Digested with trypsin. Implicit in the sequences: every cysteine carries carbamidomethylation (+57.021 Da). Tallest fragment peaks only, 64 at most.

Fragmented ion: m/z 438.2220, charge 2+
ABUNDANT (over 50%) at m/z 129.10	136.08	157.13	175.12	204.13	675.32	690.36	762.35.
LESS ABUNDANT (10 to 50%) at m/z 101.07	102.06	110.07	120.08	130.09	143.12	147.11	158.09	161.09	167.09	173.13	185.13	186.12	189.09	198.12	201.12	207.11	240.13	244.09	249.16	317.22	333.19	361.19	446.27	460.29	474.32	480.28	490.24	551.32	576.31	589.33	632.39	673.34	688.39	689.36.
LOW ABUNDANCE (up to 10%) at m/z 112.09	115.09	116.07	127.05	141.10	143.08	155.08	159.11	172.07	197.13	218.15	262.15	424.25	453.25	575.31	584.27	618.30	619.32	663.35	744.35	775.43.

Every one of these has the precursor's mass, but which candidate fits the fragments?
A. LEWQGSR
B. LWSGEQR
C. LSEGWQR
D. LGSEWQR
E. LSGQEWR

Best fit: E

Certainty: very high
Peak labels: 175.12 y1+ +R; 361.19 y2+ +W; 490.24 y3+ +E; 618.30 y4+ +Q; 675.32 y5+ +G; 762.35 y6+ +S; 201.12 b2+ +LS; 158.09 y1-NH3+; 744.35 y6-H2O+; 240.13 b3-H2O+; 173.13 a2+; 101.07 imm(Q); 102.06 imm(E); 112.09 imm(R-NH3)
Probable second peptide in the scan: TSVETALR (2+, m/z 438.74): 189.09 b2+; 460.29 y4+; 589.33 y5+; 688.39 y6+; 775.43 y7+